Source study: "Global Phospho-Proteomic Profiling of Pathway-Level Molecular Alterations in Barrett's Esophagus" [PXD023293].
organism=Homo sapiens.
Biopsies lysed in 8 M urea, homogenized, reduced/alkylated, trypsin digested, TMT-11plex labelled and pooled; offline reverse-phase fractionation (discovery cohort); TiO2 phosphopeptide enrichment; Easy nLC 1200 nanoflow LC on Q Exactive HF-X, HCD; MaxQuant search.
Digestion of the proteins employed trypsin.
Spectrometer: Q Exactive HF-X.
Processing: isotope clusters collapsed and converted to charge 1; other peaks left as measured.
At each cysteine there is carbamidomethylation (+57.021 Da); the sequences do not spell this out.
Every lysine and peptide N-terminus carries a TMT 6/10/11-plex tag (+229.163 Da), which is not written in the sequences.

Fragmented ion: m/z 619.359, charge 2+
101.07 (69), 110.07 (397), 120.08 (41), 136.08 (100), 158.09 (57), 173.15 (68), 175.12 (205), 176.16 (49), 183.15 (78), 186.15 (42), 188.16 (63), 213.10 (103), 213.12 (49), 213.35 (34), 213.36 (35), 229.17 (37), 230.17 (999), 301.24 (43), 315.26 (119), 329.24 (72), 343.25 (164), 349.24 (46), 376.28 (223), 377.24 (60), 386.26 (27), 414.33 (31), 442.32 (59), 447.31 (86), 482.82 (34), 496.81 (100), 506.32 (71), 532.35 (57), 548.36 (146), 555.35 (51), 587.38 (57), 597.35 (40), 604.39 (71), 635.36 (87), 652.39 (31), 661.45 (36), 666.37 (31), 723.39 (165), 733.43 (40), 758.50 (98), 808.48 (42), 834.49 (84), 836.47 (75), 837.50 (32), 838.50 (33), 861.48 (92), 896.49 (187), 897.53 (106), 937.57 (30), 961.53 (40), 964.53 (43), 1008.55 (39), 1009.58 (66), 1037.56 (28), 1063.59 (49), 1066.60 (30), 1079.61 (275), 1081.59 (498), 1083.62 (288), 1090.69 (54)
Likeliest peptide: FTTSGIQVR (confidence 85%)
PTMs: only the fixed ones; Molecular formula: C52[13C]4H93N14[15N]O16; Calculated monoisotopic mass: 1236.7029 Da; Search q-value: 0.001; Taxon: Homo sapiens; Peptide ends: one end was not made by the enzyme
Peak labels:
101.07 Q immonium
120.08 F immonium
158.09 y1-NH3
175.12 y1
230.17 whole tag
349.24 a1
377.24 b1
666.37 b4
723.39 b5
808.48 a6
836.47 b6
861.48 y8
964.53 b7